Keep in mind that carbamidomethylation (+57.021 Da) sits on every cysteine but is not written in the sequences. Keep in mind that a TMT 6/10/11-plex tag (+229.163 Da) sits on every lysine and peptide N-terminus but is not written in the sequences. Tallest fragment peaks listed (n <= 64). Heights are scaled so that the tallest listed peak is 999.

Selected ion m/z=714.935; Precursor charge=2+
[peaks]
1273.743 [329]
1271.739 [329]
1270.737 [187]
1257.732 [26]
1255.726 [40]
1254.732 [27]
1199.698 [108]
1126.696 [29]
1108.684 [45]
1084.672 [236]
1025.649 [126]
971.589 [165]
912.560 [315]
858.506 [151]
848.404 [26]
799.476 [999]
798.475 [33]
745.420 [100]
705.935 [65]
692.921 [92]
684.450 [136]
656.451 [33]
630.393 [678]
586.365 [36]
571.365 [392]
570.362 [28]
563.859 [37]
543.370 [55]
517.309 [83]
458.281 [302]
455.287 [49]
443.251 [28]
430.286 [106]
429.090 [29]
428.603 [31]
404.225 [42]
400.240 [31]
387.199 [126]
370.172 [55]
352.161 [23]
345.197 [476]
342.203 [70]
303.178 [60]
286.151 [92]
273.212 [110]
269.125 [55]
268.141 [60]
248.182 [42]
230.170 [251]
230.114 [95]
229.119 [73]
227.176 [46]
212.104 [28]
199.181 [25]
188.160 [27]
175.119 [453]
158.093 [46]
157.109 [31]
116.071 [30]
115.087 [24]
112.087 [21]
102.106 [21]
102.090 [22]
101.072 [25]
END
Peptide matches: {"DLLIDILTQR": "99%"}
PTMs: only the fixed ones | Molecular formula: C61[13C]4H114N15[15N]O19 | Theoretical neutral mass: 1427.8551 Da | Explained intensity: 77% | Cleavages seen: 9 of 9 | Precursor neutral mass: 1427.855 Da
Assigned peaks:
mz,ion
101.072,imm Q
112.087,imm R-NH3
157.109,y(1)-H2O
158.093,y(1)-NH3
175.119,y(1)
199.181,int. LL-CO
212.104,int. TQ-H2O
227.176,int. LL
229.119,int. ID
230.114,int. TQ
230.170,whole tag
286.151,y(2)-NH3
303.178,y(2)
342.203,int. LID
345.197,b(1)
387.199,y(3)-NH3
404.225,y(3)
430.286,a(2)
443.251,int. DILT
455.287,int. LLID
458.281,b(2)
517.309,y(4)
543.370,a(3)
571.365,b(3)
630.393,y(5)
656.451,a(4)
684.450,b(4)
705.935,parent-H2O²⁺
745.420,y(6)
799.476,b(5)
858.506,y(7)
912.560,b(6)
971.589,y(8)
1025.649,b(7)
1084.672,y(9)
1108.684,b(8)-H2O
1126.696,b(8)

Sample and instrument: The sample is from Rattus norvegicus. Conditions of this sample: strain: INS-1E; material: cell lysate; medium: Krebs-Ringer bicarbonate HEPES buffer; multiplexed conditions: high glucose 16.7 mM and low glucose 2.5 mM at 5, 30 and 60 min. The proteins underwent trypsin digestion. MS used: LTQ Orbitrap Elite.